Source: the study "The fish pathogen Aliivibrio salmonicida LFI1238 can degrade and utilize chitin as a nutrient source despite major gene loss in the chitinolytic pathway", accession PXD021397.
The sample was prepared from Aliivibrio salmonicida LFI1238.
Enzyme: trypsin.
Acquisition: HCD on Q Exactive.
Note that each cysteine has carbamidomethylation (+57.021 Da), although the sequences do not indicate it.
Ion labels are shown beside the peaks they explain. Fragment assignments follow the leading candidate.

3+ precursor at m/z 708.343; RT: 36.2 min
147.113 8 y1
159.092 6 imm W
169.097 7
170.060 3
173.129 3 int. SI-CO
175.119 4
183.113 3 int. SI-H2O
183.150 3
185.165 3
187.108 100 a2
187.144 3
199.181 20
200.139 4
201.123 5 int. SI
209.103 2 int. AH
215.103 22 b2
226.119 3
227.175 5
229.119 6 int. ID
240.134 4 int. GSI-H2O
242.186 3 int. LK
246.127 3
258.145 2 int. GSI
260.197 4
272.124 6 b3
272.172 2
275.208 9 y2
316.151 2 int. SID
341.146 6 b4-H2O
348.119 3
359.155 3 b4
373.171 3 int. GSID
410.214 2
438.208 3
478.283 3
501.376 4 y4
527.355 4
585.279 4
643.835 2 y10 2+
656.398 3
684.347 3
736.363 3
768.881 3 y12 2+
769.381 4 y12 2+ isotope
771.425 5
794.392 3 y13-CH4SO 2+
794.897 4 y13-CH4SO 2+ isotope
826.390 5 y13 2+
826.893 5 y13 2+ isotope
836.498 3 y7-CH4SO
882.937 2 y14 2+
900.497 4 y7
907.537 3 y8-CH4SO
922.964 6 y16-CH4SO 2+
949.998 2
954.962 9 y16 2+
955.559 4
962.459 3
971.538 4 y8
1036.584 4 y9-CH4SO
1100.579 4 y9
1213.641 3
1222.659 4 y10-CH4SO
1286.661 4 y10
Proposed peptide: DVGSIDSYWEAHM(ox)DLLKK
Match probability: 99%
Mods: oxidation on M13
Theoretical neutral mass: 2122.0041 Da
Cleavages seen: 12 of 17
Likely also present: IIGATAHFVTNNLDEGPIIK (3+, m/z 708.39): 227.175 is b2, 260.197 is y2, 527.355 is y5, 656.398 is y6, 771.425 is y7, 1213.641 is y11